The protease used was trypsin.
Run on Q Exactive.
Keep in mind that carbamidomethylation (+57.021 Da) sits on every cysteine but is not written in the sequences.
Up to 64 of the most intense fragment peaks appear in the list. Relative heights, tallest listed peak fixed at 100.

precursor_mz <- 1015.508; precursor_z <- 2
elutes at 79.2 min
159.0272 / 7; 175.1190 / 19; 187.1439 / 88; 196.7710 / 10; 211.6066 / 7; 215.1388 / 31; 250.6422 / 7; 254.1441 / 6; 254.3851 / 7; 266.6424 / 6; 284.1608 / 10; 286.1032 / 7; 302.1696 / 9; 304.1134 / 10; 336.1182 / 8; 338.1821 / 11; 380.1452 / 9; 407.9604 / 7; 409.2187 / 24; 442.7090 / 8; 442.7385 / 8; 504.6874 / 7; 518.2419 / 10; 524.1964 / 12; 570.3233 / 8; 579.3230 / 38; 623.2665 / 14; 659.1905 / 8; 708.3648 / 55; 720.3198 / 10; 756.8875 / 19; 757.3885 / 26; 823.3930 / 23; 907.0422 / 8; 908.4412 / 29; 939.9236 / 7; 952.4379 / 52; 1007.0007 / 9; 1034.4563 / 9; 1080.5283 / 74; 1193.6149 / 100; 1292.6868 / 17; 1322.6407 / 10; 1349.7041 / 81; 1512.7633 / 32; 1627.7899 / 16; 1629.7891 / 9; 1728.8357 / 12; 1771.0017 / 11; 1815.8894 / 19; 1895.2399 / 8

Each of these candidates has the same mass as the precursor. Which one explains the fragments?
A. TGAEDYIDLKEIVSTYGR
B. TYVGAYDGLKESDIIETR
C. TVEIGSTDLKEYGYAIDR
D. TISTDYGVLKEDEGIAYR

D. b and y ions matched: 1 for A, 1 for B, 2 for C and 21 for D.

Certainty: 0.99
Fragment annotation:
mz,ion
175.1190,y1
187.1439,a2
215.1388,b2
284.1608,b3-H2O
286.1032,internal STD-H2O
302.1696,b3
304.1134,internal STD
336.1182,internal DYG
338.1821,y2
380.1452,internal TDY
409.2187,y3
518.2419,b5
579.3230,y5
708.3648,y6
720.3198,b7-H2O
756.8875,y13²⁺
757.3885,y13²⁺ 13C
823.3930,y7
908.4412,y16²⁺
952.4379,y8
1007.0007,precursor-NH3²⁺
1080.5283,y9
1193.6149,y10
1292.6868,y11
1322.6407,b12
1349.7041,y12
1512.7633,y13
1627.7899,y14
1728.8357,y15
1815.8894,y16